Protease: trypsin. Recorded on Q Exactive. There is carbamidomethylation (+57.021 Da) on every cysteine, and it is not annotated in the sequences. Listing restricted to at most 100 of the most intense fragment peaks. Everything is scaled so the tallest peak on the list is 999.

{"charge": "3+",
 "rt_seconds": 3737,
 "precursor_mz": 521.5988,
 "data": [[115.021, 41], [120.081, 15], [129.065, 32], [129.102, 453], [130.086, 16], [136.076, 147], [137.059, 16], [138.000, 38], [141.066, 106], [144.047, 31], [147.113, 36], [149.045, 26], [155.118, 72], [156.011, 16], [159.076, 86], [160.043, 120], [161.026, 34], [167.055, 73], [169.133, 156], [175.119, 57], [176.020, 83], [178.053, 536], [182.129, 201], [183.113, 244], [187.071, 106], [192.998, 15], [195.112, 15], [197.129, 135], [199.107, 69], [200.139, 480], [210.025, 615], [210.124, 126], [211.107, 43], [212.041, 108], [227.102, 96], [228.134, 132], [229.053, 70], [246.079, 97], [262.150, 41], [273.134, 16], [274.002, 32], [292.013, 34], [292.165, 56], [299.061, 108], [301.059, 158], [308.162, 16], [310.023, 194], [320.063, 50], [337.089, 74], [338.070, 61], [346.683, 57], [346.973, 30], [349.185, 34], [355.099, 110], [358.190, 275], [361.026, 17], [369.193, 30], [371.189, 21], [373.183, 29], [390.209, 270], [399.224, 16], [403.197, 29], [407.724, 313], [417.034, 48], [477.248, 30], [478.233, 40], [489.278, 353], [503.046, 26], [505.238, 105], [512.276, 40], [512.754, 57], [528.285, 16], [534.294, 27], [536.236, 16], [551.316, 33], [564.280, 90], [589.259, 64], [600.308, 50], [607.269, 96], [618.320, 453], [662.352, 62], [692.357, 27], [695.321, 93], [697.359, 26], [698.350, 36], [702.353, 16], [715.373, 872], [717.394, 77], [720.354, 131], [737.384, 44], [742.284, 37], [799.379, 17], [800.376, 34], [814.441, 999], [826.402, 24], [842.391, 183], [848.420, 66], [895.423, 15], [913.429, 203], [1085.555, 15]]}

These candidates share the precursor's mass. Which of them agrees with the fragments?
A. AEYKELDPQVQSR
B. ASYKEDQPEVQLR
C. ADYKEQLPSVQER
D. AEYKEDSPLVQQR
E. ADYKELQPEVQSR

ADYKELQPEVQSR, option E. Matches among the b and y ions: 4 for A, 2 for B, 9 for C, 1 for D and 13 for E.

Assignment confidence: 99%
Labelled peaks: 175.119 is y1; 262.150 is y2; 390.209 is y3; 489.278 is y4; 618.320 is y5; 715.373 is y6; 358.190 is y6 2+; 1085.555 is y9; 187.071 is b2; 478.233 is b4; 607.269 is b5; 720.354 is b6; 848.420 is b7; 373.183 is y3-NH3; 600.308 is y5-H2O; 697.359 is y6-H2O; 698.350 is y6-NH3; 349.185 is y6-H2O 2+; 826.402 is y7-NH3; 589.259 is b5-H2O; 702.353 is b6-H2O; 159.076 is a2; 692.357 is a6; 534.294 is YKEL internal; 536.236 is DYKE internal; 136.076 is Y immonium